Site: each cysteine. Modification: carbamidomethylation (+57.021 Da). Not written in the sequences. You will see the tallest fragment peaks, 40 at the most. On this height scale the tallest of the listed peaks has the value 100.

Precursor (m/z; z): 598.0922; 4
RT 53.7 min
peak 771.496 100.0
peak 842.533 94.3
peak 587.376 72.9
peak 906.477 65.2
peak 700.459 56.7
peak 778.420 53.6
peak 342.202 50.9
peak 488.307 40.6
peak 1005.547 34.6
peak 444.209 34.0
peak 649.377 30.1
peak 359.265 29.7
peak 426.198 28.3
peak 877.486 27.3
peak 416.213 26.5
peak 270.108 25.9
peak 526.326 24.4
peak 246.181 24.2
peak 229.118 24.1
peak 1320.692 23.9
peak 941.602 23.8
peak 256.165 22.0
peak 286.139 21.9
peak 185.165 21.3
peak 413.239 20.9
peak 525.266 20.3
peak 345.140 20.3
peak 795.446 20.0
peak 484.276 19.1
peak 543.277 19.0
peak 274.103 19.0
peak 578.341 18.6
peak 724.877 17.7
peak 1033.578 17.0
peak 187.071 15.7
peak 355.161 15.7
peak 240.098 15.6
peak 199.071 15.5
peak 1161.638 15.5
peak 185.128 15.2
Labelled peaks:
246.181: y2 +VK
359.265: y3 +L
488.307: y4 +E
587.376: y5 +V
700.459: y6 +L
771.496: y7 +A
842.533: y8 +A
941.602: y9 +V
345.140: b4
444.209: b5 +V
543.277: b6 +V
1320.692: b13
724.877: b14++ +Q
526.326: y10-H2O++
270.108: b3-H2O
426.198: b5-H2O
525.266: b6-H2O
778.420: b8-H2O
416.213: a5
185.128: int. AL
187.071: int. EG
229.118: int. VE
256.165: int. GVV
274.103: int. SEG
286.139: int. EGV
342.202: int. LVE
413.239: int. ALVE
578.341: int. PRPLN
649.377: int. PRPLNA
Peptide matches:
- ASEGVVPRPLNAEQVAALVELVK, secure
PTMs: none
Chemical formula: C106H181N29O33
Backbone bonds with an ion: 12 of 22
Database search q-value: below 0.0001
Protein: Aconitate hydratase B (acnB, B6EL27)
Residues: 13-35
Species: Aliivibrio salmonicida

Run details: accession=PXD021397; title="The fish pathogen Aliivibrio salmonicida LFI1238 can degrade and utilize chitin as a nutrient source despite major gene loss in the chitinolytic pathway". The specimen is from Aliivibrio salmonicida LFI1238. The sample: strain: LFI1238; medium: minimal medium with 1% beta-chitin as sole carbon source; time: mid-exponential phase. Protease for the digest: trypsin. Data were collected with HCD fragmentation on Q Exactive.